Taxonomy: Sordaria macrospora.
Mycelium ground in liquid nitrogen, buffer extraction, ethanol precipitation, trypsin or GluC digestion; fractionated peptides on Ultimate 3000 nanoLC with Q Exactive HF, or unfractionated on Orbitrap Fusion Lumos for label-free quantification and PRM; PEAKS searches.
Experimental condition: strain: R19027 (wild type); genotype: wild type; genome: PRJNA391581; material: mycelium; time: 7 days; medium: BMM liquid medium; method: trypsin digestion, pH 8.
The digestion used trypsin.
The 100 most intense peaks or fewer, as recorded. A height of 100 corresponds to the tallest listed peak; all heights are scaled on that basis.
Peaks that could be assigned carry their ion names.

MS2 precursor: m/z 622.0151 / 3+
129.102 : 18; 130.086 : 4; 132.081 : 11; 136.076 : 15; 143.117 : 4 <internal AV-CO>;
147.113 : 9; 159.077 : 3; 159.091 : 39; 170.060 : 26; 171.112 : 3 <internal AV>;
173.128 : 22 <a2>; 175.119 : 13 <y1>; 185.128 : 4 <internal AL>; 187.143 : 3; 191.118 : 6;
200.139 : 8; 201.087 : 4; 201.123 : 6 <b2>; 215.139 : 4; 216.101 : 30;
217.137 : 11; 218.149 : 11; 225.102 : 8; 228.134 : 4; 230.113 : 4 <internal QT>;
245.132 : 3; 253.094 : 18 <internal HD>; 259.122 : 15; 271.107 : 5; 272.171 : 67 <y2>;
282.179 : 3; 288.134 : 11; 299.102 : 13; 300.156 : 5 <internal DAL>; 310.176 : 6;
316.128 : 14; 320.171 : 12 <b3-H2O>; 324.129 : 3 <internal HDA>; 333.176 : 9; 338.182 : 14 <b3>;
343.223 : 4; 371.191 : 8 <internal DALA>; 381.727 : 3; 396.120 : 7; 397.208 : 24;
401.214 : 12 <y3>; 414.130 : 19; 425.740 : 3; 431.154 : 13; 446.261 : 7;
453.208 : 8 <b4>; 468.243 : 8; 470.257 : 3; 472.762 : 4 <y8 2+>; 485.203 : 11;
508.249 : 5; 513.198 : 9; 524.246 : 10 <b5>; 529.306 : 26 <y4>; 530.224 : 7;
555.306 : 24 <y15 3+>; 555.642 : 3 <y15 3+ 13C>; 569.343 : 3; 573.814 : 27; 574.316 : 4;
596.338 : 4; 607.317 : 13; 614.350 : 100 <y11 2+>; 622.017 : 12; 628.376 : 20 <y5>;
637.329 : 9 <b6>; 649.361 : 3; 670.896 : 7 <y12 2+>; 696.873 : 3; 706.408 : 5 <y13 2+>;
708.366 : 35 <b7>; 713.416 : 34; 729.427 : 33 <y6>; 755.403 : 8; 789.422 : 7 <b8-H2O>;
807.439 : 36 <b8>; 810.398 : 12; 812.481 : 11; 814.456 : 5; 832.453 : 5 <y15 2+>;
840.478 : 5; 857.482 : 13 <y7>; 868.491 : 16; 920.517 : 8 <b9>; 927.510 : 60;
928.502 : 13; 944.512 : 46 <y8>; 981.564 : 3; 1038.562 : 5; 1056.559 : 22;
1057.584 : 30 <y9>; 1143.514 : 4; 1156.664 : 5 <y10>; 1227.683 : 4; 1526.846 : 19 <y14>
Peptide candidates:
- SLHDALAVLSQTVKEPR (very strong, 99%)
Modified residues: none
Precursor mass error: +1.1 ppm
Backbone bonds with an ion: 15 of 16
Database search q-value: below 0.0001
Protein's organism: Sordaria macrospora
Residues whose order the peaks leave open: S1-L2